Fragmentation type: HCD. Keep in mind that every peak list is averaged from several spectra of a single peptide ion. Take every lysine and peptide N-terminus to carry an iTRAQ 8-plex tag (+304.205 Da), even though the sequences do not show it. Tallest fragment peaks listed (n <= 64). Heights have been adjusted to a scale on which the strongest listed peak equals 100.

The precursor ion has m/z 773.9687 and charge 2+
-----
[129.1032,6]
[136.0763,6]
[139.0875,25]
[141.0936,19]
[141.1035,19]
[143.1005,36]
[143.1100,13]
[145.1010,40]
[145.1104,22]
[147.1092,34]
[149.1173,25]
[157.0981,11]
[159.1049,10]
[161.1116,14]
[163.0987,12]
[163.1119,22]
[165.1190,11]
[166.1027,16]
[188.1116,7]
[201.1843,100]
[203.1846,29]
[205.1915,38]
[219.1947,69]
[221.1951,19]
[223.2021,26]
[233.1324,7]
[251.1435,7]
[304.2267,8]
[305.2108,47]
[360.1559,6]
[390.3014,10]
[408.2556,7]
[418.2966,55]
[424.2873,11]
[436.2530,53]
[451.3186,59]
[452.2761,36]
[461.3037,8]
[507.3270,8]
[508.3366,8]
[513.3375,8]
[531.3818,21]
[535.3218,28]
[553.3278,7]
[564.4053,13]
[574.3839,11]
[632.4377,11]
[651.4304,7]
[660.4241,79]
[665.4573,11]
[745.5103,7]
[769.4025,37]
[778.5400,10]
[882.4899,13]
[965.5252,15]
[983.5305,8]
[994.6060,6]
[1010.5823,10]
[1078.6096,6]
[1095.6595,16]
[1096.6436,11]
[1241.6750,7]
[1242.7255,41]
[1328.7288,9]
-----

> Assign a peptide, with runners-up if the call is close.
  FTTDLTLK	99%

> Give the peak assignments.
305.2108: intact tag | 424.2873: a(1) | 451.3186: y(1) | 452.2761: b(1) | 535.3218: b(2)-18 | 553.3278: b(2) | 564.4053: y(2) | 665.4573: y(3) | 769.4025: b(4) | 778.5400: y(4) | 882.4899: b(5) | 965.5252: b(6)-18 | 983.5305: b(6) | 994.6060: y(6) | 1078.6096: b(7)-18 | 1095.6595: y(7) | 1096.6436: b(7)

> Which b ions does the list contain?
b1, b2, b4, b5, b6 and b7.